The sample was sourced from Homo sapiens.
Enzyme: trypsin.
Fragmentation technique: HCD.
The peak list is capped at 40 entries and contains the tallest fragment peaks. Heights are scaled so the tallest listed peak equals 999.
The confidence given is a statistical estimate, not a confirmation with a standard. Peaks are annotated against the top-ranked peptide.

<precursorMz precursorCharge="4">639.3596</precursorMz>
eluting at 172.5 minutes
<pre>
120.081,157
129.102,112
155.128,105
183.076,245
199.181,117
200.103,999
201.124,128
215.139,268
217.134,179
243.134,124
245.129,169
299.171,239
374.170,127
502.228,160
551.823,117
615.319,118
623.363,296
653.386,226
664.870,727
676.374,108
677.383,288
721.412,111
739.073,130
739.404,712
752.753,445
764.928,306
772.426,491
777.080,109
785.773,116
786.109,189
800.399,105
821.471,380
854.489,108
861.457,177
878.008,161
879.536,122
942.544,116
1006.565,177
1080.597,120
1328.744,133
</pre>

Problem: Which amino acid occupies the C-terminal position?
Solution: Arginine, R.

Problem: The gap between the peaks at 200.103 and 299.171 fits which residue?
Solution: The difference is 99.068, which corresponds to valine (V), residue mass 99.068.

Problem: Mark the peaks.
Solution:
y5	676.374
y7	861.457
y9^2	551.823
y11	1328.744
y11^2	664.870
y12^2	721.412
y13^2	764.928
y14^2	821.471
y15^2	878.008
y17^2	1006.565
y19^3	752.753
y20^3	785.773
b2	200.103
b3	299.171
b7	800.399
b2-NH3	183.076
int(LS)	201.124
int(EL-CO)	215.139
int(PF-CO)	217.134
int(EL)	243.134
int(PF)	245.129
int(PFE)	374.170
int(PFEQ)	502.228
imm. F	120.081
y20^3 isotope	786.109

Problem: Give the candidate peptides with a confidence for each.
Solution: AQVPFEQILSLPELKANPFKER (99%)

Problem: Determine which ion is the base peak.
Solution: Peak m/z 200.103 -> b2: the first 2 residues (AQ), charge 1+.

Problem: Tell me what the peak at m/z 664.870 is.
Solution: The peak at m/z 664.870 belongs to y11^2, i.e. the last 11 residues (PELKANPFKER), charge 2+.

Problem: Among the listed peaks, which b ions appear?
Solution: b2, b3 and b7.

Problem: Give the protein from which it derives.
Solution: Calcium and integrin-binding protein 1 (CIB1, Q99828), residues 51 to 72.